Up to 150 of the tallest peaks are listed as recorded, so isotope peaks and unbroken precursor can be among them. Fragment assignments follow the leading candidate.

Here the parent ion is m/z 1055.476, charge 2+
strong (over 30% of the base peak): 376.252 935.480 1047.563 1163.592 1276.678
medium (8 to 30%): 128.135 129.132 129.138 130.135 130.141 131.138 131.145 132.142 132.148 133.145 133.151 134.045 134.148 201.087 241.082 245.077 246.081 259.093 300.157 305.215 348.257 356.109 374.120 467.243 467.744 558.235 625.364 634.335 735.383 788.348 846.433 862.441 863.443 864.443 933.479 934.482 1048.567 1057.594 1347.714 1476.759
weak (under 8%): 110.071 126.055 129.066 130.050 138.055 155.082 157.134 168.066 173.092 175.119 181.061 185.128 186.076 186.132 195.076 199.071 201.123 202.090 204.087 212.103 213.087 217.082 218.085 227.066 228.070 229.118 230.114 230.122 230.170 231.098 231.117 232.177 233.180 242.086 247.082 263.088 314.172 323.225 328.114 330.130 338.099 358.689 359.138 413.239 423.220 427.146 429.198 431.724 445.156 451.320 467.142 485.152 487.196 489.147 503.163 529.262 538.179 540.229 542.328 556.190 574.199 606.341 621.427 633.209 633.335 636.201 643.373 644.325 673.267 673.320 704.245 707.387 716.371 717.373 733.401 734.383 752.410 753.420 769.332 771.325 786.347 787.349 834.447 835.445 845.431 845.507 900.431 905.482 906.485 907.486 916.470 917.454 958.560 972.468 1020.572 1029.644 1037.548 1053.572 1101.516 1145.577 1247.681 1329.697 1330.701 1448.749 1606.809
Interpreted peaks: 376.252: b1, 245.077: y2-H2O, 128.135: reporter ion, 129.132: reporter ion, 132.148: reporter ion, 130.135: reporter ion, 134.148: reporter ion, 133.145: reporter ion, 130.141: reporter ion, 131.138: reporter ion, 374.120: y3-H2O, 129.138: reporter ion, 131.145: reporter ion, 133.151: reporter ion, 132.142: reporter ion, 348.257: a1, 300.157: internal-ALD, 558.235: internal-PC[Carbamidomethyl]TQA, 305.215: intact tag, 246.081: y2-H2O+i, 933.479: b6, 862.441: b5, 633.335: b3, 445.156: internal-AEED, 263.088: y2, 503.163: internal-EEDE, 487.196: internal-PC[Carbamidomethyl]TQ, 330.130: internal-AEE, 734.383: b4, 429.198: internal-DLAE, 489.147: y4-H2O, 413.239: internal-ALDL, 716.371: b4-H2O, 247.082: y2-H2O+2i, 314.172: internal-LAE, 359.138: internal-PC[Carbamidomethyl]T, 636.201: y5, 834.447: a5, 905.482: a6
Best hit: [TMTpro]-APC[Carbamidomethyl]TQALDLAEEDEED (prob. 0.90)
Mods: a TMTpro tag on the N-terminus and carbamidomethylation on C3; Matched intensity: 44%; Bond coverage: 7 of 15; Precursor neutral mass: 2108.937 Da; Residues the ladder does not order: P2-C3, L7-E11, E12-E14, E15-D16

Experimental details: organism=Rattus norvegicus. Sample details: material: hippocampus; time: aged (70 weeks old at start); tmt mix: ethanol gavage and water gavage rats; fraction: 3. Protease for the digest: trypsin. Mass spectrometer: Q Exactive HF.